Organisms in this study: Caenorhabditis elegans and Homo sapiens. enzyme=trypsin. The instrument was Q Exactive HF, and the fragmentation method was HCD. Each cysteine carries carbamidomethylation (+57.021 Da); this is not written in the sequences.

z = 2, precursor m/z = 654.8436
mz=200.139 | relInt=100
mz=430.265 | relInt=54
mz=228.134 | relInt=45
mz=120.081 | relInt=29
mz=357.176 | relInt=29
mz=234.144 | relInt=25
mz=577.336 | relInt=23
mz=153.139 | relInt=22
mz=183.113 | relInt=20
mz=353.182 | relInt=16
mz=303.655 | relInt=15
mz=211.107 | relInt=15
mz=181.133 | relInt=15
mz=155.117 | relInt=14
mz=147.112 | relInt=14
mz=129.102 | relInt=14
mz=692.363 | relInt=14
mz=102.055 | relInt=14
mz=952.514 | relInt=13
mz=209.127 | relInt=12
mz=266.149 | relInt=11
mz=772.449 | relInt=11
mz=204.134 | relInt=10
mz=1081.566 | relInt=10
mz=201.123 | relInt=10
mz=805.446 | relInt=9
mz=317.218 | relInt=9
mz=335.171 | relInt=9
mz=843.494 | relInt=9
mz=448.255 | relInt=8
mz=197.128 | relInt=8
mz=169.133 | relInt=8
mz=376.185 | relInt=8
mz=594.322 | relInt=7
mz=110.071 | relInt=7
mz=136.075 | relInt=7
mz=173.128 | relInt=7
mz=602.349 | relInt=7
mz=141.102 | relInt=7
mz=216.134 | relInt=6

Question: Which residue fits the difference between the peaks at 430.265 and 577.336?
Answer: Gap 147.071: phenylalanine (F), residue mass 147.068.

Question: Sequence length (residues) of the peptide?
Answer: 11 residues in total.

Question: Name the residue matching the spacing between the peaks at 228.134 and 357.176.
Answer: Gap 129.042: glutamate (E), residue mass 129.043.

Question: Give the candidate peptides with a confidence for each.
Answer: NLEFLDFPVSK - 99%

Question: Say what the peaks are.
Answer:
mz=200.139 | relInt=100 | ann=a2
mz=430.265 | relInt=54 | ann=y4
mz=228.134 | relInt=45 | ann=b2
mz=120.081 | relInt=29 | ann=imm(F)
mz=357.176 | relInt=29 | ann=b3
mz=234.144 | relInt=25 | ann=y2
mz=577.336 | relInt=23 | ann=y5
mz=153.139 | relInt=22 | ann=unassigned
mz=183.113 | relInt=20 | ann=unassigned
mz=353.182 | relInt=16 | ann=unassigned
mz=303.655 | relInt=15 | ann=unassigned
mz=211.107 | relInt=15 | ann=b2-NH3
mz=181.133 | relInt=15 | ann=unassigned
mz=155.117 | relInt=14 | ann=unassigned
mz=147.112 | relInt=14 | ann=y1
mz=129.102 | relInt=14 | ann=y1-H2O
mz=692.363 | relInt=14 | ann=y6
mz=102.055 | relInt=14 | ann=imm(E)
mz=952.514 | relInt=13 | ann=y8
mz=209.127 | relInt=12 | ann=unassigned
mz=266.149 | relInt=11 | ann=unassigned
mz=772.449 | relInt=11 | ann=unassigned
mz=204.134 | relInt=10 | ann=unassigned
mz=1081.566 | relInt=10 | ann=y9
mz=201.123 | relInt=10 | ann=unassigned
mz=805.446 | relInt=9 | ann=y7
mz=317.218 | relInt=9 | ann=unassigned
mz=335.171 | relInt=9 | ann=unassigned
mz=843.494 | relInt=9 | ann=unassigned
mz=448.255 | relInt=8 | ann=unassigned
mz=197.128 | relInt=8 | ann=internal PV
mz=169.133 | relInt=8 | ann=internal PV-CO
mz=376.185 | relInt=8 | ann=internal FLD
mz=594.322 | relInt=7 | ann=unassigned
mz=110.071 | relInt=7 | ann=unassigned
mz=136.075 | relInt=7 | ann=unassigned
mz=173.128 | relInt=7 | ann=unassigned
mz=602.349 | relInt=7 | ann=unassigned
mz=141.102 | relInt=7 | ann=unassigned
mz=216.134 | relInt=6 | ann=y2-H2O